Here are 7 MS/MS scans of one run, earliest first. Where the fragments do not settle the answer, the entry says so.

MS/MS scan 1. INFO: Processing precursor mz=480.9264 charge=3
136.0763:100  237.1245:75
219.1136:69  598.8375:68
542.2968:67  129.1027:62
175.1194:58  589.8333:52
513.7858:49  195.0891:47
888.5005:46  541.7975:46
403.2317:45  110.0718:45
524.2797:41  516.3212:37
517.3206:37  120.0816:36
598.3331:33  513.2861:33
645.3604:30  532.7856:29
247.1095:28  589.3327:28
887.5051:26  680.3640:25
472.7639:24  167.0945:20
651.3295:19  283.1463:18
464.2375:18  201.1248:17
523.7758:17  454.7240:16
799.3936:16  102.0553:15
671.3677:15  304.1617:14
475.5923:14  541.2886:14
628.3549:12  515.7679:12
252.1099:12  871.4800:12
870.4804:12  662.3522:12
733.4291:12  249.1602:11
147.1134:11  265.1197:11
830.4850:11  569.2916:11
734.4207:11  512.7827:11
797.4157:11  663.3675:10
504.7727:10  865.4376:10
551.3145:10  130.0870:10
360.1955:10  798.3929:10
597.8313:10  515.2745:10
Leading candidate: T[Dehydrated]YIGHGGKEIVER
Match confidence: 80%
Could also be: something else, 20%
Interpreted peaks:
| m/z | ion |
|---|---|
| 102.0553 | Imm-E |
| 110.0718 | Imm-H |
| 136.0763 | Imm-Y |
| 175.1194 | y1 |
| 219.1136 | a2 |
| 247.1095 | b2 |
| 252.1099 | int(GHG) |
| 304.1617 | y2 |
| 360.1955 | b3 |
| 403.2317 | y3 |
| 454.7240 | b9-NH3++ |
| 512.7827 | y9++ |
| 516.3212 | y4 |
| 532.7856 | y10-NH3++ |
| 541.2886 | y10++ |
| 589.3327 | y11-NH3++ |
| 597.8313 | y11++ |
| 645.3604 | y5 |
| 830.4850 | y7 |
| 870.4804 | y8-NH3 |
| 871.4800 | y8-NH3 iso1 |
| 887.5051 | y8 |

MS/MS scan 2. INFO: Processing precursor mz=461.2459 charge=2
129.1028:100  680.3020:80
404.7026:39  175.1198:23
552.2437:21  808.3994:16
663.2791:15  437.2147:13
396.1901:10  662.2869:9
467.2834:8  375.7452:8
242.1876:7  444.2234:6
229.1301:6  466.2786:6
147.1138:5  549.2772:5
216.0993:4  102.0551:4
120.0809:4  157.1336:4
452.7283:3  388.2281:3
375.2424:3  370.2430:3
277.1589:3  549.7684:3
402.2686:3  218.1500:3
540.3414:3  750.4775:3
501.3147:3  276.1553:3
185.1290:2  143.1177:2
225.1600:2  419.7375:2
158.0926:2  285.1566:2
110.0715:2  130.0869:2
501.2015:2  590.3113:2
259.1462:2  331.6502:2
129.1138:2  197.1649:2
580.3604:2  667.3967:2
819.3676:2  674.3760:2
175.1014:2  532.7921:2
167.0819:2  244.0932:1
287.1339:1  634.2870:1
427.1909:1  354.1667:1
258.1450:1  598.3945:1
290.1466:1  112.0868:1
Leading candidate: IKQDFDR
Match confidence: 99%
Interpreted peaks:
| m/z | ion |
|---|---|
| 112.0868 | Imm-R-NH3 |
| 120.0809 | Imm-F |
| 129.1138 | Imm-R |
| 158.0926 | y1-NH3 |
| 175.1198 | y1 |
| 216.0993 | int(QD-CO) |
| 225.1600 | b2-NH3 |
| 242.1876 | b2 |
| 244.0932 | int(QD) |
| 290.1466 | y2 |
| 331.6502 | y5-H2O++ |
| 370.2430 | b3 |
| 396.1901 | y6-NH3++ |
| 404.7026 | y6++ |
| 437.2147 | y3 |
| 452.7283 | p-NH3++ |
| 552.2437 | y4 |
| 662.2869 | y5-H2O |
| 663.2791 | y5-NH3 |
| 680.3020 | y5 |
| 808.3994 | y6 |

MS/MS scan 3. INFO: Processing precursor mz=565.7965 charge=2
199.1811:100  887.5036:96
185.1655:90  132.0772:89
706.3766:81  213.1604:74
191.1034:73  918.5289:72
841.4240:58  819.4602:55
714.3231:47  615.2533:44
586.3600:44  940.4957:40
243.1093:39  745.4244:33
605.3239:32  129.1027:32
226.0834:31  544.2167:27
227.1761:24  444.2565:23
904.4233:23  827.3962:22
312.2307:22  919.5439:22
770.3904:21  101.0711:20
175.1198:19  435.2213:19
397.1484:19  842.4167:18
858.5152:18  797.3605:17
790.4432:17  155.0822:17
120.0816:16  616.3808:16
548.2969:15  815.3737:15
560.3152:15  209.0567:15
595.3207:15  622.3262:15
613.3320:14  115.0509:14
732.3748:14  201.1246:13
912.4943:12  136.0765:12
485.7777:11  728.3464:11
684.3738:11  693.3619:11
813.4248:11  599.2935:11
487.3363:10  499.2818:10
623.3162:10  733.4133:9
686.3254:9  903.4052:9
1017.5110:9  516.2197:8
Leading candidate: LLDSGHFAVTA
Match confidence: 99%
Interpreted peaks:
| m/z | ion |
|---|---|
| 120.0816 | Imm-F |
| 191.1034 | y2 |
| 199.1811 | a2 |
| 227.1761 | b2 |
| 397.1484 | int(DSGH) |
| 595.3207 | a6 |
| 623.3162 | b6 |
| 770.3904 | b7 |
| 813.4248 | a8 |
| 841.4240 | b8 |
| 904.4233 | y9 |
| 912.4943 | a9 |
| 940.4957 | b9 |
| 1017.5110 | y10 |

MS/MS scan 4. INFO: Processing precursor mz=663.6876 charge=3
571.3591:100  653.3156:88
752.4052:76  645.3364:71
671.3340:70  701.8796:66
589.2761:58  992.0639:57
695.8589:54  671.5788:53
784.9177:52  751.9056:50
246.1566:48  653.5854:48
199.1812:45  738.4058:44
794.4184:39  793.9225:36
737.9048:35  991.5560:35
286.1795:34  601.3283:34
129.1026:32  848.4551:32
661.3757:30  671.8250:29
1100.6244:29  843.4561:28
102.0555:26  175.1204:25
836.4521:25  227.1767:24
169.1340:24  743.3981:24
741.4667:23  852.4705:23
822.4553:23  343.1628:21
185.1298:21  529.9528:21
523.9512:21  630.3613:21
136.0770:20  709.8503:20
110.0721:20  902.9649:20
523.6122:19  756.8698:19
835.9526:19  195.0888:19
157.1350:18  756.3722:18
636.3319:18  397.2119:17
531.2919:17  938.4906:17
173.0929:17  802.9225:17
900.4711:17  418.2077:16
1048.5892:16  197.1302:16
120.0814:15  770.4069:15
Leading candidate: IALALQDGLEDAGIPVTVR, carrying a potassium ion in place of a proton (+37.956 Da) at an undetermined site
Match confidence: 40%
Could also be: something else, 60%
Interpreted peaks:
| m/z | ion |
|---|---|
| 157.1350 | a2 |
| 175.1204 | y1 |
| 185.1298 | b2 |
| 286.1795 | y5++ |
| 571.3591 | y5 |
| 741.4667 | y7 |
| 902.9649 | y17++ |
| 938.4906 | y18++ |

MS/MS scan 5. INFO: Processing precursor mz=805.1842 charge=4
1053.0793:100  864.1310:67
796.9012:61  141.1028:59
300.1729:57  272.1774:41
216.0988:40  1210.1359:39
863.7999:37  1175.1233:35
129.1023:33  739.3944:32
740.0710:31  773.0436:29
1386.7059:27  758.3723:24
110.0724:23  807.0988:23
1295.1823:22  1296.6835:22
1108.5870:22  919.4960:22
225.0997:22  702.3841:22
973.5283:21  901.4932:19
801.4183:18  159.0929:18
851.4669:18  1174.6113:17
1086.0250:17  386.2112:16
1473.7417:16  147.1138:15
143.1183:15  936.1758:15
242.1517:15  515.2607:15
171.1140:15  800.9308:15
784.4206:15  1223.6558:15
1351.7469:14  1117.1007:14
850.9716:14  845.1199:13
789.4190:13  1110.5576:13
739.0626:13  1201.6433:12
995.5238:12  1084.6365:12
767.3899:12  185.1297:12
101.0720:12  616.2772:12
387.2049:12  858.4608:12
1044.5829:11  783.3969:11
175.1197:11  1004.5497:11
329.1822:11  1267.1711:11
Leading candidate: IWSQLGIADQPGLHTWESLSWGRLPAGIK as its M+1 isotope
Match confidence: 99%
Interpreted peaks:
| m/z | ion |
|---|---|
| 101.0720 | Imm-Q |
| 110.0724 | Imm-H |
| 129.1023 | y1-H2O |
| 143.1183 | int(LG-CO) |
| 147.1138 | y1 |
| 159.0929 | Imm-W |
| 171.1140 | int(LG) |
| 185.1297 | int(IA) |
| 216.0988 | int(SQ) |
| 242.1517 | int(QL) |
| 272.1774 | a2 |
| 300.1729 | b2 |
| 329.1822 | int(SQL) |
| 387.2049 | b3 |
| 515.2607 | b4 |
| 702.3841 | y19+++ |
| 800.9308 | b15-NH3++ |
| 807.0988 | y22+++ |
| 850.9716 | y15++ |
| 851.4669 | b8-H2O |
| 863.7999 | y24+++ |
| 864.1310 | y24+++ iso1 |
| 901.4932 | y25+++ |
| 919.4960 | y16++ |
| 995.5238 | y18-H2O++ |
| 1004.5497 | y18++ |
| 1044.5829 | y19-NH3++ |
| 1053.0793 | y19++ |
| 1084.6365 | y10 |
| 1108.5870 | y20-NH3++ |
| 1110.5576 | b20++ |
| 1117.1007 | y20++ |
| 1174.6113 | y21++ |
| 1175.1233 | y21++ iso1 |
| 1201.6433 | y22-NH3++ |
| 1210.1359 | y22++ |
| 1295.1823 | y24++ |
| 1351.7469 | y25++ |

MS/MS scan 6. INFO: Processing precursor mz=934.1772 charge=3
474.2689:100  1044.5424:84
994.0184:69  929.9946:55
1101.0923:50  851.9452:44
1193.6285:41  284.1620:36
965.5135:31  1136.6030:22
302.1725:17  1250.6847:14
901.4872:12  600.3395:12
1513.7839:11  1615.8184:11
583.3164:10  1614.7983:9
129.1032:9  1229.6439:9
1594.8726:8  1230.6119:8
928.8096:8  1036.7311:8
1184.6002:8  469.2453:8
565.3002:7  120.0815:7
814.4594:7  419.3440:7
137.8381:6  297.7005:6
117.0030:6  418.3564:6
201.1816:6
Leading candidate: no peptide assigned

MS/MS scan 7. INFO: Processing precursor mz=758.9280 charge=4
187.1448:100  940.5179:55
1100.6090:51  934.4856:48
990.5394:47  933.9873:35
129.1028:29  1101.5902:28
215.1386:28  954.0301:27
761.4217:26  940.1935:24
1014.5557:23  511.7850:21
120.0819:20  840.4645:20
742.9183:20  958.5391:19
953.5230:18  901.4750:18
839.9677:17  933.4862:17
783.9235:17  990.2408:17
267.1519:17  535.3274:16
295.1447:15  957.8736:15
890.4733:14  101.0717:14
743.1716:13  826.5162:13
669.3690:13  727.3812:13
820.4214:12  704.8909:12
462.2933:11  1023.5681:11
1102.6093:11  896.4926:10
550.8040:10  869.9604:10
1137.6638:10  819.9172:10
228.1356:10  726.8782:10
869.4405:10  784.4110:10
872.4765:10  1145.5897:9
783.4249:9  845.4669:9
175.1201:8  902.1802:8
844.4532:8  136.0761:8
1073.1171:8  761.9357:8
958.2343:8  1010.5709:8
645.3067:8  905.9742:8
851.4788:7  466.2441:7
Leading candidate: no confident match

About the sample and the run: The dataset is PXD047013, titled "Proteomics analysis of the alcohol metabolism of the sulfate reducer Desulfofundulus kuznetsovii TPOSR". Sample: Desulfofundulus sp. TPOSR. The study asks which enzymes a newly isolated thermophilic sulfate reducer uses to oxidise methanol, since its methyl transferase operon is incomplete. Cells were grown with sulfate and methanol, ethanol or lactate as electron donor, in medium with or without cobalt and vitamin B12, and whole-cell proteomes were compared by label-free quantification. Conditions of this sample: strain: TPOSR (DSM 110707); genome: GCF_011393055.1; material: cells; treatment: lactate (20 mM) as electron donor; time: mid-exponential phase. Proteins were proteolysed with trypsin. Acquisition: HCD on Orbitrap Exploris 480.